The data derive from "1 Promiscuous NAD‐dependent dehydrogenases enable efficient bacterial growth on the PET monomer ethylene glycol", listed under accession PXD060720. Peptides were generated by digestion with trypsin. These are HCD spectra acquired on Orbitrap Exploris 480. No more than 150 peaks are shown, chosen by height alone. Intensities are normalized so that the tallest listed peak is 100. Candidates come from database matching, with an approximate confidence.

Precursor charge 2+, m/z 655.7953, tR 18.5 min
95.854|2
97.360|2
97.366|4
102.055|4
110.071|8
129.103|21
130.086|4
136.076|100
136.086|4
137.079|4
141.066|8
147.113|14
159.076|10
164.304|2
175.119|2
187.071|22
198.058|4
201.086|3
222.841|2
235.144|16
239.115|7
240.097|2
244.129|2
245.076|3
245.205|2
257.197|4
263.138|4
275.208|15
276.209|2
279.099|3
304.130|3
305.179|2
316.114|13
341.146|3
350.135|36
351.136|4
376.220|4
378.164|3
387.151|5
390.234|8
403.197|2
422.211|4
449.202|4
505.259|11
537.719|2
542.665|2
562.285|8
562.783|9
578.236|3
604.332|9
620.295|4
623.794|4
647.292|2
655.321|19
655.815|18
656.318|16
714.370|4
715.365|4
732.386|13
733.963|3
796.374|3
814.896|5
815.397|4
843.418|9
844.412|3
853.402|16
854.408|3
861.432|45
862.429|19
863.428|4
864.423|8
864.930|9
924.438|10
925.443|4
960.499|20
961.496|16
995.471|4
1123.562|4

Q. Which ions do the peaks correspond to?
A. 102.055 = imm. E; 129.103 = y(1)-H2O; 130.086 = y(1)-NH3; 147.113 = y(1); 159.076 = a(2); 187.071 = b(2); 305.179 = y(3); 316.114 = b(3); 376.220 = y(4); 387.151 = b(4); 647.292 = precursor-NH3²⁺; 796.374 = y(8); 853.402 = y(9); 854.408 = y(9) 13C; 924.438 = y(10); 925.443 = y(10) 13C; 995.471 = y(11)

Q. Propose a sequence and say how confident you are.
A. ADEAAGN(+0.98)GFTASAK 95%